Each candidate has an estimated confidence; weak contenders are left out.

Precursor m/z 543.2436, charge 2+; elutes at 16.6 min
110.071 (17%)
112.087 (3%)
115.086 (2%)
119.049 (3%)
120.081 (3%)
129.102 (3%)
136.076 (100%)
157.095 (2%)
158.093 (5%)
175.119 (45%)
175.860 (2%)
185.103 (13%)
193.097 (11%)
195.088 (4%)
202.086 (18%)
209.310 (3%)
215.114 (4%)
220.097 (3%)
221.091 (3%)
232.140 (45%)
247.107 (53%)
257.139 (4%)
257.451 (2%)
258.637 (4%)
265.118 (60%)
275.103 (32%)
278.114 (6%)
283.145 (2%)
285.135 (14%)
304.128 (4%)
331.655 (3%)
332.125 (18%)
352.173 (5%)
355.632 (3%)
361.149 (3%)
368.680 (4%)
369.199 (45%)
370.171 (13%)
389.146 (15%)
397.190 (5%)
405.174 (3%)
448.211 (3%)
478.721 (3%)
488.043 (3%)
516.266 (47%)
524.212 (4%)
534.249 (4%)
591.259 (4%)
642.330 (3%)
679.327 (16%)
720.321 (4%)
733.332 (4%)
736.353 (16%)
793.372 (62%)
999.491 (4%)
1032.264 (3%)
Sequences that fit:
1. EYGGYFHGR | confident
Mods: none; Formula: C50H64N14O14; Bond coverage: 8 of 8; Observed mass: 1084.473 Da; Order not fixed by the main ion series: none
Annotation:
175.119	y1
232.140	y2
369.199	y3
516.266	y4
258.637	y4^2
679.327	y5
736.353	y6
368.680	y6^2
793.372	y7
397.190	y7^2
478.721	y8^2
158.093	y1-17
215.114	y2-17
352.173	y3-17
331.655	y5-17^2
275.103	b2-18
332.125	b3-18
389.146	b4-18
265.118	a2
193.097	YG-28 internal
195.088	HG internal
221.091	YG internal
257.139	FH-28 internal
278.114	YGG internal
285.135	FH internal
110.071	Imm-H
112.087	Imm-R-17
120.081	Imm-F
136.076	Imm-Y

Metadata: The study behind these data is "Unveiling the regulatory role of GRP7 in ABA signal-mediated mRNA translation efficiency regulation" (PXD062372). Taxonomy: Arabidopsis thaliana. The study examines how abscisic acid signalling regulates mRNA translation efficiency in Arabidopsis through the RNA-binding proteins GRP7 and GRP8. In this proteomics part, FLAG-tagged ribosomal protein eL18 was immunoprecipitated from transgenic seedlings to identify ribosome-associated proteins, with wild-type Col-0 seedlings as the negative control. Conditions of this sample: material: seedlings, 3 days old; strain: Col-0; genotype: wild type (no FLAG tag); extract: anti-FLAG immunoprecipitate; method: in-gel digest, nanoLC-MS/MS Q Exactive. Peptides were produced with trypsin as the protease. Method used for fragmentation: HCD.